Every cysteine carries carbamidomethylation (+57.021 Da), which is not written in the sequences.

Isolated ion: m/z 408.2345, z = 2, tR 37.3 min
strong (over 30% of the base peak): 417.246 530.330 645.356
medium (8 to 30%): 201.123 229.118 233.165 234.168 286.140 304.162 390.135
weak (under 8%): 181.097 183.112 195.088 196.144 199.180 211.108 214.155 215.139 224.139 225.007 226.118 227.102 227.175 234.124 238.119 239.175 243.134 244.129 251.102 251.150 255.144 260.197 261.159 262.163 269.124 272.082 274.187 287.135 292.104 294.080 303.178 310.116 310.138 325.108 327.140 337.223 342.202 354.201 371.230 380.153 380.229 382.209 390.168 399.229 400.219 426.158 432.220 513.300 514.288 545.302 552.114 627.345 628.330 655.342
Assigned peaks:
internal LL-CO: 199.180
internal LD-CO: 201.123
internal LE-CO: 215.139
internal LL: 227.175
internal LD: 229.118
internal LE: 243.134
b3: 286.140
y2-NH3: 287.135
y2: 304.162
internal LDL: 342.202
y3-NH3: 400.219
y3: 417.246
y4-NH3: 513.300
y4: 530.330
y5-H2O: 627.345
y5-NH3: 628.330
y5: 645.356
What it could be: {"GLDLLER": "95%"}
Modifications: none | Molecular formula: C35H62N10O12 | Calculated monoisotopic mass: 814.4549 Da | Precursor mass error: -0.5 ppm | Cleavages seen: 4 of 6 | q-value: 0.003 | Source protein: Putative phosphoinositide binding protein (CTHT_0051170, G0SDB4) | Neutral mass: 814.454 Da | Residues the ladder does not order: G1-L2, E6-R7

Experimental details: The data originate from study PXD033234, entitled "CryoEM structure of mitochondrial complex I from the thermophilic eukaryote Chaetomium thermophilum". Taxonomy: Thermochaetoides thermophila. Proteins were cut into peptides with trypsin. Fragmentation by HCD; spectra measured on Orbitrap Fusion Lumos.